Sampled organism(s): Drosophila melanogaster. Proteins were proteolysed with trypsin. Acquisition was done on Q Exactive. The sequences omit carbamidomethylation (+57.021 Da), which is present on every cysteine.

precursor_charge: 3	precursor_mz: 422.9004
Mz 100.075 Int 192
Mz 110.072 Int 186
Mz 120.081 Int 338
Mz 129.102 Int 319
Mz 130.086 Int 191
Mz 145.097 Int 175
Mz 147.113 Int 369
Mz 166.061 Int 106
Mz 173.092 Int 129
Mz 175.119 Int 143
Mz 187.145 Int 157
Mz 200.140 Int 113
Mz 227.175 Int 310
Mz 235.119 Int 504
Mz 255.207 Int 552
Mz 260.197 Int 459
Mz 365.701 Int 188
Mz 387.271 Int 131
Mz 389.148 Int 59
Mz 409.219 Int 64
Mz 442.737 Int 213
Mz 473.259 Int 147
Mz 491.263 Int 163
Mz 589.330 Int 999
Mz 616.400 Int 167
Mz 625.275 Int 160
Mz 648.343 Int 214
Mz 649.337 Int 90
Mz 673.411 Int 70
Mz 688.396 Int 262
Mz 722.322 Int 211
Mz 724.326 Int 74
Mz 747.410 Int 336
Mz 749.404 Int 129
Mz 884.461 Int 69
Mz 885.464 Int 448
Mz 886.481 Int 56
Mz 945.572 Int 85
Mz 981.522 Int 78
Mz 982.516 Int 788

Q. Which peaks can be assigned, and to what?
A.
147.113: y1+
260.197: y2+
648.343: y5+
747.410: y6+
884.461: y7+
442.737: y7++
981.522: y8+
491.263: y8++
173.092: b2+
129.102: y1-H2O+
130.086: y1-NH3+
589.330: y10-H2O++
145.097: a2+
389.148: LCD internal
110.072: Imm-H

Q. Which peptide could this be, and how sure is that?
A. ATLPHVLCDLK, very strong, 99%

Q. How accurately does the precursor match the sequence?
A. Computed m/z 422.9007, giving -0.6 ppm error.

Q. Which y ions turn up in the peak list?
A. y1, y2, y5, y6, y7 and y8.